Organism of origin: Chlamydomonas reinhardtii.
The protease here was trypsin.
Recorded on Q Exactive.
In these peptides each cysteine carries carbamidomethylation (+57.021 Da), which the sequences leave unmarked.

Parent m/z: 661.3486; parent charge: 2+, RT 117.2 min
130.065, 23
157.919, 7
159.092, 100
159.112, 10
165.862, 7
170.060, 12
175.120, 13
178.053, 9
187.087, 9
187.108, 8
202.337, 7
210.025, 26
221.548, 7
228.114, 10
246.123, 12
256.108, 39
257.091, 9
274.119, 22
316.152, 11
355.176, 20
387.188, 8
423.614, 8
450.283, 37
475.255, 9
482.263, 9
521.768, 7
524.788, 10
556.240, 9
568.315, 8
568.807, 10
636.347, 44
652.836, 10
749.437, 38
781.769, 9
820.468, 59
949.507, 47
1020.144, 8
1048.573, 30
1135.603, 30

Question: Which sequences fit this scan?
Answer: WSVEALADKFR (0.99)

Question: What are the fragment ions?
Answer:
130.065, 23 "unknown"
157.919, 7 "unknown"
159.092, 100 "imm. W"
159.112, 10 "internal SV-28"
165.862, 7 "unknown"
170.060, 12 "unknown"
175.120, 13 "y(1)"
178.053, 9 "unknown"
187.087, 9 "unknown"
187.108, 8 "internal SV"
202.337, 7 "unknown"
210.025, 26 "unknown"
221.548, 7 "unknown"
228.114, 10 "unknown"
246.123, 12 "a(2)"
256.108, 39 "b(2)-18"
257.091, 9 "unknown"
274.119, 22 "b(2)"
316.152, 11 "internal SVE"
355.176, 20 "b(3)-18"
387.188, 8 "internal SVEA"
423.614, 8 "unknown"
450.283, 37 "y(3)"
475.255, 9 "y(8)^2+"
482.263, 9 "unknown"
521.768, 7 "unknown"
524.788, 10 "y(9)^2+"
556.240, 9 "unknown"
568.315, 8 "y(10)^2+"
568.807, 10 "unknown"
636.347, 44 "y(5)"
652.836, 10 "prec-17^2+"
749.437, 38 "y(6)"
781.769, 9 "unknown"
820.468, 59 "y(7)"
949.507, 47 "y(8)"
1020.144, 8 "unknown"
1048.573, 30 "y(9)"
1135.603, 30 "y(10)"